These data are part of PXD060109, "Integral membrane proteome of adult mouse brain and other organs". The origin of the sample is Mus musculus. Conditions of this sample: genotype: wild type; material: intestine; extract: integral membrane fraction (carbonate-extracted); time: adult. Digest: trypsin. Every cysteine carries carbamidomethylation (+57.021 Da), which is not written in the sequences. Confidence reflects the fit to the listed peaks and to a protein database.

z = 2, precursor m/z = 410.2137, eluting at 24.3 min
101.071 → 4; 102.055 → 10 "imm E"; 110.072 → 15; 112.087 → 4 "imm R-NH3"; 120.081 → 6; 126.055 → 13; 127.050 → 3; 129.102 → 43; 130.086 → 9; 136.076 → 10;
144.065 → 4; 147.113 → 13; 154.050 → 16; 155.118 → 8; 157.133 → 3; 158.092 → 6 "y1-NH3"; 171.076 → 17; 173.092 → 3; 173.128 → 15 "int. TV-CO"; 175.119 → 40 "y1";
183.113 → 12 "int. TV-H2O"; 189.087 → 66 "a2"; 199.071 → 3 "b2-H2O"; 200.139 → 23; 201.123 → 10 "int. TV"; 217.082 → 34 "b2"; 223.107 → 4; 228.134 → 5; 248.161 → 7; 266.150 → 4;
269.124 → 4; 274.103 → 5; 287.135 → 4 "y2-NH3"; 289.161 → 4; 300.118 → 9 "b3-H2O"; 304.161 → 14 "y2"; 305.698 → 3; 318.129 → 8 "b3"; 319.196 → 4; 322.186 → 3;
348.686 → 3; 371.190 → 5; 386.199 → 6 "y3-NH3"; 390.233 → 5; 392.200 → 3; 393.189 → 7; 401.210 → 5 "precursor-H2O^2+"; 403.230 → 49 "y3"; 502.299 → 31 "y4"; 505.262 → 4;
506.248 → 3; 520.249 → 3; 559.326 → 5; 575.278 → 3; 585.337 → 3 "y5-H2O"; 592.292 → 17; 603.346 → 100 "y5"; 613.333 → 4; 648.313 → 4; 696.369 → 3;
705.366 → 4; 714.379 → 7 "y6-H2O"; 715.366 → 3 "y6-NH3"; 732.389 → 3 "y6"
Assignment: SETVVER 99%
Modified residues: none; Theoretical neutral mass: 818.4134 Da; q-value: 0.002; Protein: Plexin-B2 (Plxnb2, B2RXS4); Location: 1397-1403; Taxon: Mus musculus; Precursor neutral mass: 818.413 Da; Residues the ladder does not order: none